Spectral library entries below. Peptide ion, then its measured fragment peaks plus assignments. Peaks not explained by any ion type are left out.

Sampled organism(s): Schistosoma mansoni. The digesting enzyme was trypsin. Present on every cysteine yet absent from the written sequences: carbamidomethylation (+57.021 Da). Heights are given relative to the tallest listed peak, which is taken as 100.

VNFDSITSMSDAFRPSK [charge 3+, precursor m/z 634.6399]
147.113	4	y1
173.129	13	int SI-CO
189.087	5	int TS
197.092	14	b2-NH3
201.124	6	int SI
203.066	4	int DS
214.119	30	b2
215.140	4	int IT
234.124	10	int NF-CO
235.108	4	int FD-CO
262.119	8	int NF
263.103	13	int FD
284.161	4	int SIT-H2O
302.172	3	int SIT
331.198	10	y3
332.125	12	int FDS-H2O
350.135	12	int FDS
377.147	4	int NFD
459.189	4	b4-NH3
487.298	9	y4
705.405	35	y6
820.431	21	y7
907.463	71	y8
1038.506	41	y9
1125.536	73	y10
1226.584	100	y11
1339.669	6	y12
1426.696	9	y13
Reliability: confident, 99%

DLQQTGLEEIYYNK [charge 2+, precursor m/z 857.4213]
129.102	34	y1-H2O
130.086	9	y1-NH3
136.076	29	imm Y
147.113	17	y1
171.112	5	int GL
201.123	100	a2
229.118	36	b2
242.150	7	int LQ
257.124	16	int QQ
259.093	8	int EE
261.156	43	y2
339.167	5	b3-H2O
357.177	18	b3
372.176	15	int LEE
424.219	43	y3
429.199	8	int GLEE
587.282	80	y4
700.366	20	y5
829.411	18	y6
958.449	41	y7
1071.530	7	y8
1128.552	50	y9
1229.603	50	y10
1339.652	7	y11-H2O
1340.637	22	y11-NH3
Reliability: confident, 99%

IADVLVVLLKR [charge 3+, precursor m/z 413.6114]
157.133	30	a2
158.093	6	y1-NH3
175.119	54	y1
286.139	36	int ADV
303.215	7	y2
312.228	10	int VLV
328.187	16	int DVL
371.229	5	a4
399.224	15	b4
399.270	5	y3-NH3
416.299	19	y3
529.383	39	y4
628.450	100	y5
727.516	96	y6
840.602	51	y7
Reliability: confident, 99%

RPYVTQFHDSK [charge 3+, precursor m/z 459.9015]
101.071	25	imm Q
101.107	4	imm K
110.071	97	imm H
112.087	5	imm R-NH3
120.081	47	imm F
129.102	49	y1-H2O
130.086	17	y1-NH3
136.076	27	imm Y
147.112	25	y1
173.128	8	int VT-CO
183.112	4	int VT-H2O
201.123	6	int VT
216.134	8	y2-H2O
230.112	8	int TQ
233.128	7	int PY-CO
234.144	51	y2
237.134	8	b2-NH3
253.092	59	int HD
254.160	29	b2
257.139	13	int FH-CO
261.122	7	int PY
285.134	26	int FH
340.124	8	int HDS
349.172	21	y3
389.229	15	a3
399.215	15	b3-H2O
400.160	19	int FHD
417.224	100	b3
468.218	9	y4-H2O
486.230	32	y4
488.298	52	a4
516.293	50	b4
589.347	9	a5
599.331	28	b5-H2O
617.339	27	b5
633.297	19	y5
717.402	19	a6
744.332	9	y6-NH3
745.402	29	b6
862.409	5	y7
864.476	33	a7
875.433	5	b7-NH3
892.466	18	b7
Reliability: confident, 99%